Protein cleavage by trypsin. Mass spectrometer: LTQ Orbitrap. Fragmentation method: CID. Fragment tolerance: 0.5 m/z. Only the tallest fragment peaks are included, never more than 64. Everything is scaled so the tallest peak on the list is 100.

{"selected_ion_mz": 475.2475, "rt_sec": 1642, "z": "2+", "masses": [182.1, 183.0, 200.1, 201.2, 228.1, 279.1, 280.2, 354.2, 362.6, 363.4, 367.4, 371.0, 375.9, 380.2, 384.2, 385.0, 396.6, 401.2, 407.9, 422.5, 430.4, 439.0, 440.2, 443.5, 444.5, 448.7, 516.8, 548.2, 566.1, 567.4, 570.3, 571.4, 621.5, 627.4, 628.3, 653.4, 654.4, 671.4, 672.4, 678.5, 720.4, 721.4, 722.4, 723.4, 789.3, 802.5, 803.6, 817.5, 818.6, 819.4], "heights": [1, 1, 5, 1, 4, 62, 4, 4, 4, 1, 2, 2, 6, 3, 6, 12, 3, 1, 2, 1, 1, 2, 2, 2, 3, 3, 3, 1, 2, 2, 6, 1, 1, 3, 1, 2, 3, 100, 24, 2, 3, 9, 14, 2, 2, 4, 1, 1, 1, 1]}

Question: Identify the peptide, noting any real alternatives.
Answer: NLRWTPY
Reliability: 99%

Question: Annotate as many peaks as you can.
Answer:
  279.1 y2
  380.2 y3
  722.4 y5
  228.1 b2
  384.2 b3
  570.3 b4
  671.4 b5
  385.0 b6(2+)
  654.4 b5-NH3
  200.1 a2
  571.4 b4 M+1
  672.4 b5 M+1
  723.4 y5 M+1